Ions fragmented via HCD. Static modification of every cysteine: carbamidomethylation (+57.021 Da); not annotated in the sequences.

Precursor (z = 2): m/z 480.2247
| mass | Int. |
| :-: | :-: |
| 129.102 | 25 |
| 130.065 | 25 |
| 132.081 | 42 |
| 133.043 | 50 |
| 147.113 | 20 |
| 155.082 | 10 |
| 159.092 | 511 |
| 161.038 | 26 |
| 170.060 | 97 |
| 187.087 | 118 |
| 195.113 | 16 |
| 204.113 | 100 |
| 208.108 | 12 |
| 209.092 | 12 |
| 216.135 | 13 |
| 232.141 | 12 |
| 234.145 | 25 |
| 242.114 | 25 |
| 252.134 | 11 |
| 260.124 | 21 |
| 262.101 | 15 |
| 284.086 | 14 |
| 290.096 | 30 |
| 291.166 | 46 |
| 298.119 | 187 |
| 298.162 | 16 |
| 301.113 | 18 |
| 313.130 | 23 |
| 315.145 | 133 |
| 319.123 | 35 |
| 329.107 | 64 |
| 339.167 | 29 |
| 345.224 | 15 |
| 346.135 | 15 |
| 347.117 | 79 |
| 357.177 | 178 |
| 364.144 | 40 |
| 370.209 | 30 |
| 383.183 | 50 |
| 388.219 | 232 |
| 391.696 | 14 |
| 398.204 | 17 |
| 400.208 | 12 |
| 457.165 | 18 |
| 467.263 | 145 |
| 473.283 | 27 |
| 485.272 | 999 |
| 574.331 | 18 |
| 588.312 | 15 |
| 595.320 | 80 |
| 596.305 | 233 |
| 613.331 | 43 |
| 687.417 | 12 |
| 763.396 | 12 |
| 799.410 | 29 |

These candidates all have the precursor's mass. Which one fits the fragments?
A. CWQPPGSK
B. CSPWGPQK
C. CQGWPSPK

A (CWQPPGSK).

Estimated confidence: 0.99
Fragment ions: 129.102: y1-H2O; 133.043: a1; 147.113: y1; 155.082: PG internal; 159.092: imm. W; 195.113: PP internal; 216.135: y2-H2O; 234.145: y2; 242.114: PGS internal; 252.134: PPG internal; 291.166: y3; 298.162: y6-H2O++; 315.145: WQ internal; 319.123: a2; 329.107: b2-H2O; 339.167: PPGS internal; 347.117: b2; 370.209: y4-H2O; 388.219: y4; 391.696: y7-NH3++; 400.208: y7++; 457.165: b3-H2O; 467.263: y5-H2O; 485.272: y5; 595.320: y6-H2O; 596.305: y6-NH3; 613.331: y6; 799.410: y7